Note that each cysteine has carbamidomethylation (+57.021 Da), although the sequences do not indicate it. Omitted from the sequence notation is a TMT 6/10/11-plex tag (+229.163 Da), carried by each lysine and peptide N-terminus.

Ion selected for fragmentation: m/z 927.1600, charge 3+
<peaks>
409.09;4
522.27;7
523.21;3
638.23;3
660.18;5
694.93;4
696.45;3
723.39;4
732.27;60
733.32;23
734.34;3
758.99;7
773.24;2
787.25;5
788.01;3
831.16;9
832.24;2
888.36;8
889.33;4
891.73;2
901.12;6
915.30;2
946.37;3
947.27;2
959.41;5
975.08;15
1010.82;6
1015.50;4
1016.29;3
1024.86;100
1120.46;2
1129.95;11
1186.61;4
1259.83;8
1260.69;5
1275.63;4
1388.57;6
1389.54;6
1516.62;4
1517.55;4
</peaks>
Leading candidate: IVFDTQGDGILGAGSCAGVPILFSR [0.90]
Mods: only the fixed ones
Elemental formula: C121[13C]4H200N31[15N]O37S
Theoretical neutral mass: 2778.4577 Da
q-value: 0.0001
Protein match: Nuclear pore complex protein Nup133 (Nup133, Q8R0G9)
Protein positions: 441-465
Observed mass: 2778.458 Da
Peak labels:
- 409.09: y3
- 522.27: y4
- 732.27: y6
- 888.36: y8
- 959.41: y9
- 696.45: y14++
- 1275.63: b10
- 1388.57: b11
- 723.39: b12++
- 1516.62: b13
- 758.99: b13++
- 831.16: b15++
- 946.37: b17++
- 975.08: b18++
- 1024.86: b19++
- 1129.95: b21++
- 1015.50: b19-H2O++
- 1120.46: b21-H2O++
- 523.21: y4 M+1
- 733.32: y6 M+1
- 889.33: y8 M+1
- 1389.54: b11 M+1
- 1517.55: b13 M+1

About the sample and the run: Species of origin: Mus musculus. Protease: trypsin. Frag. method: CID. Fragment m/z values are accurate only to about 0.5.